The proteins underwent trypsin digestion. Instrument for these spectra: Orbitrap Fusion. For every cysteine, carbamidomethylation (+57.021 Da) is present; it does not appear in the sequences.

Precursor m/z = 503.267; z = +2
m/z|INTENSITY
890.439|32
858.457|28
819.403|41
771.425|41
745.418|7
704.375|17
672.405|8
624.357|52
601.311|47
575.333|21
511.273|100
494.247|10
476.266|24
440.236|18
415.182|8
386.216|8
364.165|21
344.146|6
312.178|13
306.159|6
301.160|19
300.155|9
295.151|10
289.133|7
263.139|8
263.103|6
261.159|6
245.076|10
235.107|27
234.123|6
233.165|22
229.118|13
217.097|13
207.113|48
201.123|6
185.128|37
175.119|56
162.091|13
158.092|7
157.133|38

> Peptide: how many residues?
8 amino acid residues.

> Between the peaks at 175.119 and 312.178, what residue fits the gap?
Measured gap 137.059 versus residue mass 137.059: a match to histidine (H).

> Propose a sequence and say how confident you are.
1. FSFIAQHR	0.99

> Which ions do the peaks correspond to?
* 175.12 = y1
* 312.18 = y2
* 440.24 = y3
* 511.27 = y4
* 624.36 = y5
* 771.43 = y6
* 386.22 = y6²⁺
* 858.46 = y7
* 235.11 = b2
* 158.09 = y1-NH3
* 295.15 = y2-NH3
* 494.25 = y4-NH3
* 217.10 = b2-H2O
* 364.17 = b3-H2O
* 207.11 = a2
* 157.13 = internal IA-CO
* 185.13 = internal IA
* 233.17 = internal FI-CO
* 261.16 = internal FI

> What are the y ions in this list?
y1, y2, y3, y4, y5, y6 and y7.

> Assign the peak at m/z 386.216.
m/z 386.216 = y6²⁺; the last 6 residues (FIAQHR), charge 2+.

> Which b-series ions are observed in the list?
b2.

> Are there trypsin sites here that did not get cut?
None present.